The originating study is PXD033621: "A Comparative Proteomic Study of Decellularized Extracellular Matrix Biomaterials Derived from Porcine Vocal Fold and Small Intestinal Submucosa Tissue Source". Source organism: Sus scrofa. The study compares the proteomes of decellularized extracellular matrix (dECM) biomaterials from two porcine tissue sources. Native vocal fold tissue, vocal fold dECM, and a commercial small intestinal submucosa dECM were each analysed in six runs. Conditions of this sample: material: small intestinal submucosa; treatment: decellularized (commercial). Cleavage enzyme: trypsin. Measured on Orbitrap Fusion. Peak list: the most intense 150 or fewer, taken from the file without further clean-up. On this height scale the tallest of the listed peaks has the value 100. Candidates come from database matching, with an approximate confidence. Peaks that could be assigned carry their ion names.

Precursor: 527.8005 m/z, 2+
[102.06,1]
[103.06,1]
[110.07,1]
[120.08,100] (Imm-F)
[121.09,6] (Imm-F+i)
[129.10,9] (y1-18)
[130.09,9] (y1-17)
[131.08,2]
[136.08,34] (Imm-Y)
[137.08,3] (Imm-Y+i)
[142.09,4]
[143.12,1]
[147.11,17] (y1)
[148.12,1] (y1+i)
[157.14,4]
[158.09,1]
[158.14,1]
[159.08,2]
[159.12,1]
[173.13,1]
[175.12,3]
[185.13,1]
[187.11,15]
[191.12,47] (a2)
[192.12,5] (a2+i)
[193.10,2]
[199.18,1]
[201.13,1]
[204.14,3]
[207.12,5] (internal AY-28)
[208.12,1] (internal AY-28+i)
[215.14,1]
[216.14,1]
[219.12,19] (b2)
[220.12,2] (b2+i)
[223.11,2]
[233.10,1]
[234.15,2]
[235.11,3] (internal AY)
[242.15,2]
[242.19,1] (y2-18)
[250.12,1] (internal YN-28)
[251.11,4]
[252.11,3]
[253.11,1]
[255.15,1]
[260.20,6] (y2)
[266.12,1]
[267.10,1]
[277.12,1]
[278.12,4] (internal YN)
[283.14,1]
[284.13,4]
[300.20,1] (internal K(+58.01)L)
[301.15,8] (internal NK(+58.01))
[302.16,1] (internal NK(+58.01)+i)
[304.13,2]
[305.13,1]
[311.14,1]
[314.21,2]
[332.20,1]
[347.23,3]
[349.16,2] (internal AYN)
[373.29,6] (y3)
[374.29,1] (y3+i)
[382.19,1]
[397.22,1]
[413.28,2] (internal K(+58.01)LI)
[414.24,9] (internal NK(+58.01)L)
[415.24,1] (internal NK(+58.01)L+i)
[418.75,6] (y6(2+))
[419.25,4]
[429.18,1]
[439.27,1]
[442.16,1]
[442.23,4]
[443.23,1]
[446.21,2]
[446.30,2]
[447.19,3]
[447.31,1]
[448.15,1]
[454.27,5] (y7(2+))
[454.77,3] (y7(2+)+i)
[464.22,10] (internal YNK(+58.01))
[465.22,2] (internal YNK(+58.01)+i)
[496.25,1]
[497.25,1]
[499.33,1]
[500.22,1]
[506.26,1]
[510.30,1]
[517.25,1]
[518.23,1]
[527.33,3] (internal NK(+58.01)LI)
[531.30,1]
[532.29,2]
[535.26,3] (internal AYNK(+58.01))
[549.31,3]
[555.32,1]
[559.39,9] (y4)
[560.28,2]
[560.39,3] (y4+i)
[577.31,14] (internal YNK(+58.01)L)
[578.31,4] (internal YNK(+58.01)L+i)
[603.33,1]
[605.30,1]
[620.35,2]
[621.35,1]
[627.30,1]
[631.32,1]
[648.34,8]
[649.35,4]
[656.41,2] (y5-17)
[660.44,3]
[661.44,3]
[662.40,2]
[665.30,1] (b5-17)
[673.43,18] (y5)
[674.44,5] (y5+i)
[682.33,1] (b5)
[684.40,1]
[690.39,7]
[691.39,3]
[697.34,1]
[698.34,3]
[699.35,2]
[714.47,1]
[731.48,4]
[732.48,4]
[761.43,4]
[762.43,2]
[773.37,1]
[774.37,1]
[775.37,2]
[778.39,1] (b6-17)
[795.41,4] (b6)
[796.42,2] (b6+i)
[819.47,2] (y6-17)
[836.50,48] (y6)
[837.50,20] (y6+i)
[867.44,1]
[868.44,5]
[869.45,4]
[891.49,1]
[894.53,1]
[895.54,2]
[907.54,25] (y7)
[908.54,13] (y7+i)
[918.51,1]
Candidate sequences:
  FAYNK(+58.01)LIK [more likely than not]